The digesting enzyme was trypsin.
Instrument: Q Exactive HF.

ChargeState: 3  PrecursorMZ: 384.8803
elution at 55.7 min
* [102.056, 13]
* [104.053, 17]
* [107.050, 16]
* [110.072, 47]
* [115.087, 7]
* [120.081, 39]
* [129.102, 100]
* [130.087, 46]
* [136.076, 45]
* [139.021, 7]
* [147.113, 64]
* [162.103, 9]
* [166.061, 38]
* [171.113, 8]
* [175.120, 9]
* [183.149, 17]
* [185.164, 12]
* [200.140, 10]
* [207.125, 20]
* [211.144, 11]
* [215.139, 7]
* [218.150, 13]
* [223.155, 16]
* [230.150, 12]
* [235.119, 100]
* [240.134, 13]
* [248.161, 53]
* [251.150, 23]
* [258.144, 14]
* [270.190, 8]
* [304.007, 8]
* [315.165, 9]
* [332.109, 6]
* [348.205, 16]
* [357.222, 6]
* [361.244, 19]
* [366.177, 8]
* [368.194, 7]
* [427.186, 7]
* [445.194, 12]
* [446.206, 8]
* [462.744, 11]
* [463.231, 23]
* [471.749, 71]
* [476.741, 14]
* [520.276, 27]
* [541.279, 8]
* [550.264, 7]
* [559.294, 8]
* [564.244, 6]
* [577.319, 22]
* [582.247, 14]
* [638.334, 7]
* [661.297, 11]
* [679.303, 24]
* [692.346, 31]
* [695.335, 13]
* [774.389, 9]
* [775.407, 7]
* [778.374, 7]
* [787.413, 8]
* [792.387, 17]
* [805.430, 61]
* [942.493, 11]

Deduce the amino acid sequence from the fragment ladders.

With m/z 384.8803 and charge 3+, the precursor has a neutral mass of 1151.619 Da.

Beginning at water plus a proton (19.018), read the y ions from the C-terminus:
y1 147.113: +128.095 = K
y2 248.161: +101.048 = T
y3 361.244: +113.083 = L/I
y5 577.319: +216.075 = a gap that fits D + T, or E + S (order open)
y6 692.346: +115.027 = D
y7 805.430: +113.084 = L/I
y8 942.493: +137.063 = H
Whole peptide (MH+) minus the last y ion: 210.13 = a gap that fits L/I + P (order open)

b series from the N-terminal end, starting value H+ (1.007):
b2 211.144: +210.137 = a gap that fits L/I + P (order open)
b3 348.205: +137.061 = H
b? 792.387: +444.182 = an unread stretch
Delta (MH+ - H2O - last b): 342.23 = an unread stretch

Reading, N- to C-terminus: <gap 210.137>HLD<gap 216.075>LTK (unresolved stretches are given as masses). Any L could be I.

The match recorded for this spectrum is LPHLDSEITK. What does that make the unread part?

- LP: calculated 210.137, observed 210.137
- SE: calculated 216.075, observed 216.075
Total: 1151.619 Da calculated, 1151.619 Da from the precursor.

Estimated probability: 0.99
Peaks accounted for: [(147.113, "y1"), (248.161, "y2"), (361.244, "y3"), (577.319, "y5"), (692.346, "y6"), (805.430, "y7"), (942.493, "y8"), (471.749, "y8^2+"), (520.276, "y9^2+"), (211.144, "b2"), (348.205, "b3"), (792.387, "b7"), (129.102, "y1-H2O"), (130.087, "y1-NH3"), (230.150, "y2-H2O"), (787.413, "y7-H2O"), (462.744, "y8-H2O^2+"), (463.231, "y8-NH3^2+"), (183.149, "a2"), (207.125, "int(PH-CO)"), (215.139, "int(IT)"), (223.155, "int(HL-CO)"), (235.119, "int(PH)"), (251.150, "int(HL)"), (332.109, "int(DSE)"), (366.177, "int(HLD)"), (445.194, "int(LDSE)"), (550.264, "int(PHLDS)"), (679.303, "int(PHLDSE)"), (102.056, "immonium E"), (110.072, "immonium H")]